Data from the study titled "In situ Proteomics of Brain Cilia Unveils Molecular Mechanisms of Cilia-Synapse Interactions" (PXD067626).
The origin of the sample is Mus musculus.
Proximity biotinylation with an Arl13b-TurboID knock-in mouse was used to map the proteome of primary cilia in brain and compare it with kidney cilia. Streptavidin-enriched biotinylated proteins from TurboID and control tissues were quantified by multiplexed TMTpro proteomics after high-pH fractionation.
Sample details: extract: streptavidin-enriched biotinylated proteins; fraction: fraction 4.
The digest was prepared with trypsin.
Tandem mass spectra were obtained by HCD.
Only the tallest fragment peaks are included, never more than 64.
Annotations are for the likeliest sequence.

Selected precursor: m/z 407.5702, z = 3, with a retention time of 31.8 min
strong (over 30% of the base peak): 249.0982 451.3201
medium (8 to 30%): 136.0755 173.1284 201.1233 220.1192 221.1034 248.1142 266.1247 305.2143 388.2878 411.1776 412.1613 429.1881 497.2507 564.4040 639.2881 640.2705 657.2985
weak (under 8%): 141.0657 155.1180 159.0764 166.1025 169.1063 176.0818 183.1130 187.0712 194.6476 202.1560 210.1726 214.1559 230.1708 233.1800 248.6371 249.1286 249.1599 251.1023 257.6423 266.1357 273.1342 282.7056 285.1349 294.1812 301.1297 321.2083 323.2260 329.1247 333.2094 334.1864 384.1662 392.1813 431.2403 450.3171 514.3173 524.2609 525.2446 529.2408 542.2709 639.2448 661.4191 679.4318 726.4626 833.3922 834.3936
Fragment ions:
451.3201: y1
564.4040: y2
282.7056: y2++
679.4318: y3
266.1247: b2
429.1881: b3
542.2709: b4
657.2985: b5
661.4191: y3-H2O
248.1142: b2-H2O
249.0982: b2-NH3
411.1776: b3-H2O
412.1613: b3-NH3
524.2609: b4-H2O
525.2446: b4-NH3
639.2881: b5-H2O
640.2705: b5-NH3
273.1342: int HY-CO
301.1297: int HY
392.1813: int YID
529.2408: int HYID
136.0755: Imm-Y
305.2143: intact tag
Peptide: QHYIDLK(tmtpro)
Probability correct: 0.98
Alternative assignments: -
Precursor error: +0.2 ppm
Intensity explained: 70%
Bond coverage: 5 of 6
Neutral mass: 1219.689 Da